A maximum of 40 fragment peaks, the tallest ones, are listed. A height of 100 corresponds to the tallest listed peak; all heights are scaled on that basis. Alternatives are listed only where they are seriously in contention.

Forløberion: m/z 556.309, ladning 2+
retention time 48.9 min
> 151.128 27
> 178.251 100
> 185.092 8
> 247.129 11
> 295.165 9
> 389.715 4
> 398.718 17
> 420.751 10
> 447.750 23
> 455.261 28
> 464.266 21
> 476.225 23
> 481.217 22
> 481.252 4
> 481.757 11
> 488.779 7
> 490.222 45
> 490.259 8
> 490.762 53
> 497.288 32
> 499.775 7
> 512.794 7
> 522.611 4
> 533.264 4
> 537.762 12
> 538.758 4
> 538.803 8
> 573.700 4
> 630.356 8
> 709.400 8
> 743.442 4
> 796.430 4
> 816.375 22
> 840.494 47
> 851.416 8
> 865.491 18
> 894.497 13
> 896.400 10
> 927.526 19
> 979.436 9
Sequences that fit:
1. SPSPLRAGVDI [near certain]
PTMs: none; Matched intensity: 37%; Protein match: RCC1 domain-containing protein 1 (RCCD1, A6NED2); Residues: 31-41; Protein's organism: Homo sapiens; Observed mass: 1110.603 Da; Stretches of unproven order: R6-A7, G8-V9
Peak annotations: 185.092 b2, 247.129 y2, 420.751 y8^2, 455.261 y9-18^2, 464.266 y9^2, 481.757 b10-18^2, 490.762 b10^2, 512.794 y10^2, 630.356 y6, 709.400 b7, 743.442 y7, 840.494 y8, 865.491 b9, 927.526 y9

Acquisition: The sample material stems from Homo sapiens. The samples were not digested with a protease. The method of fragmentation was CID.